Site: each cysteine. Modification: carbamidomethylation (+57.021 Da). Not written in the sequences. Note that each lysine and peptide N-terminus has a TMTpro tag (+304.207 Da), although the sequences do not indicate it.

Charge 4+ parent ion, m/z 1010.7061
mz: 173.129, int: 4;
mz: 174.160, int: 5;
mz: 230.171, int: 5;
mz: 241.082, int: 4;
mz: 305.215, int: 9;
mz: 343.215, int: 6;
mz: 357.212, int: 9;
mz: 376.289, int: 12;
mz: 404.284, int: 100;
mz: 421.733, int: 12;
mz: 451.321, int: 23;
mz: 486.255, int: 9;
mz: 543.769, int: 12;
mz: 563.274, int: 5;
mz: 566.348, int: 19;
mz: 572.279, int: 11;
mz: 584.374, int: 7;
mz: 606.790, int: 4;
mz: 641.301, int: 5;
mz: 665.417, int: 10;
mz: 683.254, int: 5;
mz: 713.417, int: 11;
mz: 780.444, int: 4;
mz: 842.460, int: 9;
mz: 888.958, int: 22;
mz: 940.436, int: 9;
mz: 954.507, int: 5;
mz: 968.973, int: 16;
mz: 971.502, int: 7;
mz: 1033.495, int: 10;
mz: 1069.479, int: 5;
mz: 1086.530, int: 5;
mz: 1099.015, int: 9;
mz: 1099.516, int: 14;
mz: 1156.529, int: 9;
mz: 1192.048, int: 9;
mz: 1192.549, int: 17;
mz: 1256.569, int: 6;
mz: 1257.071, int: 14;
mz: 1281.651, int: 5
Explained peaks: 404.28 -> b1; 451.32 -> y1; 888.96 -> y13^2; 566.35 -> y2; 1192.55 -> y18^2 13C; 968.97 -> y14^2; 1099.52 -> y16^2 13C; 1257.07 -> y19^2 13C; 376.29 -> a1; 713.42 -> b4-H3PO4; 665.42 -> y3; 1033.50 -> y15^2; 842.46 -> b5-H3PO4; 1156.53 -> y17^2; 1192.05 -> y18^2; 940.44 -> b5; 1099.02 -> y16^2; 305.22 -> cleaved tag; 584.37 -> b3-H3PO4; 971.50 -> b6-H3PO4; 1256.57 -> y19^2; 954.51 -> y6; 1281.65 -> y9; 1069.48 -> b6; 1086.53 -> b7-H3PO4; 780.44 -> y4
Suggested sequence: VPT(+79.97)EEEDGSSLEADMECPNQRPTESSDVDK
Confidence: very strong
Mods: phosphorylation on T3 | Elemental formula: C149[13C]14H262N39[15N]4O69PS2 | Precursor error: +2.7 ppm | Bonds covered: 16 of 29 | Observed mass: 4038.795 Da

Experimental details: The sample under study is from Mus musculus. The study tests whether chronic continuous hypoxia (11% oxygen) prevents neurodegeneration in a mouse Parkinson's disease model made by intrastriatal injection of alpha-synuclein preformed fibrils, with alpha-synuclein monomer as the control. Substantia nigra proteomes and phosphoproteomes from four groups (monomer or fibril injection, each under normoxia or hypoxia) were quantified by TMTpro multiplexing. Sample conditions: strain: C57BL/6J; material: substantia nigra; extract: phosphopeptide enrichment (Fe-NTA); method: TMTpro multiplex, Orbitrap LC-MS/MS; mixed conditions: alpha-synuclein monomer or preformed fibril injection, normoxia (21% oxygen) or hypoxia (11% oxygen). Proteolytic enzyme: trypsin. Ion dissociation was performed by HCD.